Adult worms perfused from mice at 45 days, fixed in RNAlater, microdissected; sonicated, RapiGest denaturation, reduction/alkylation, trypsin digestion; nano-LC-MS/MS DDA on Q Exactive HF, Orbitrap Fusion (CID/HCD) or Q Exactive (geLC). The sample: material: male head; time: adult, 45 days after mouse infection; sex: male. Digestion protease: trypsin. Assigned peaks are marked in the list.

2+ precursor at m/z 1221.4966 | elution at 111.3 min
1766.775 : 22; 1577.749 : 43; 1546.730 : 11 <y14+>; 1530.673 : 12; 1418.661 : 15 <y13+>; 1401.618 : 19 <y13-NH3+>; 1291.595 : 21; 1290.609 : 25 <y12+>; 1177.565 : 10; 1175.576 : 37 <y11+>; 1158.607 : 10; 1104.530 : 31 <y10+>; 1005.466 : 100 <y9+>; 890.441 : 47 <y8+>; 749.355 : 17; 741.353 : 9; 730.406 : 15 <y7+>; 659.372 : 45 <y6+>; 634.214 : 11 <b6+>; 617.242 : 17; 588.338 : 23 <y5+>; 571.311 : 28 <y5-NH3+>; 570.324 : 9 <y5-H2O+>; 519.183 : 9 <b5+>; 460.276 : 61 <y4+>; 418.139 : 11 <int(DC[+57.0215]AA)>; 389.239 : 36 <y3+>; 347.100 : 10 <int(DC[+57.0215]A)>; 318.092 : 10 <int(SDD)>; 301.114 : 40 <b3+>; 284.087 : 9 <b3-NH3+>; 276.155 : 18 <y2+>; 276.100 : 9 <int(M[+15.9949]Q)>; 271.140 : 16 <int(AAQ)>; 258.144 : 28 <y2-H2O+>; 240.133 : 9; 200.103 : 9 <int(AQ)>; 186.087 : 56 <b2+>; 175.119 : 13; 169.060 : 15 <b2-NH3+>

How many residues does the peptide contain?
Peptide length = 22 residues.

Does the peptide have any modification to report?
Yes, the peptide carries oxidation on M8 and carbamidomethylation on C15.

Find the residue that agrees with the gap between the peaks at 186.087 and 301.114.
Gap of 115.027 observed, consistent with residue mass 115.027 for aspartate (D).

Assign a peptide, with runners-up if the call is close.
{"NADMSDDM[+15.9949]QQDAVDC[+57.0215]AAQALEK": 0.95}

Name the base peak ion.
The ion observed at m/z 1005.466 is y9+. It represents the last 9 residues (DCAAQALEK), charge 1+.

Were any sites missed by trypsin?
None were missed.

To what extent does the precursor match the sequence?
+0.2 ppm, based on a calculated m/z of 1221.4963.